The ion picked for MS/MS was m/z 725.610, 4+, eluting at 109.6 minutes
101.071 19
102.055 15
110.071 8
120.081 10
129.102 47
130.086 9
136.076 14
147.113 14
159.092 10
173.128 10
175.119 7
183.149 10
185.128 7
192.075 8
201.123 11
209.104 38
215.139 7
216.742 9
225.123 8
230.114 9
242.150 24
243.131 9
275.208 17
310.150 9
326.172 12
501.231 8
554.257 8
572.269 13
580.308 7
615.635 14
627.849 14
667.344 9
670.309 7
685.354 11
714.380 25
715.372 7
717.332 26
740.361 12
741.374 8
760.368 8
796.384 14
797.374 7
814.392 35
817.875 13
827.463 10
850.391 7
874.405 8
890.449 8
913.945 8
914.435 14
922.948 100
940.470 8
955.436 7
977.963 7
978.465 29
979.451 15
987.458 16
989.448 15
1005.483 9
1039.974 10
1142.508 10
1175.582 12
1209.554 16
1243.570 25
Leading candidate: TQDGVALEIQPLN(deam)SQEGIDNEEKDKK
ID confidence: 95%
Other contenders: none close
Mods: deamidation on N13
Bonds covered: 13 of 25
From protein: Plasma membrane calcium-transporting ATPase 4 (ATP2B4, P23634)
Protein positions: 315-340
Neutral mass: 2898.411 Da
Fragment matches:
- 101.071: imm(Q)
- 102.055: imm(E)
- 129.102: y1-H2O
- 130.086: y1-NH3
- 147.113: y1
- 185.128: int. AL
- 230.114: b2
- 242.150: int. IQ
- 275.208: y2
- 326.172: int. PLN(deam)
- 501.231: b5
- 554.257: b6-H2O
- 572.269: b6
- 615.635: y16³⁺
- 667.344: b7-H2O
- 670.309: int. PLN(deam)SQE
- 685.354: b7
- 760.368: y13²⁺
- 796.384: b8-H2O
- 797.374: b8-NH3
- 814.392: b8
- 817.875: y14²⁺
- 890.449: y7
- 913.945: y16-H2O²⁺
- 914.435: y16-NH3²⁺
- 922.948: y16²⁺
- 977.963: y17-H2O²⁺
- 978.465: y17-NH3²⁺
- 1005.483: y8
- 1175.582: y10

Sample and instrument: Organism(s): Homo sapiens. Sample details: material: brain tissue; clinical group: idiopathic Parkinson's disease. Digestion enzyme: trypsin. Instrument: Q Exactive HF (fragmentation by HCD).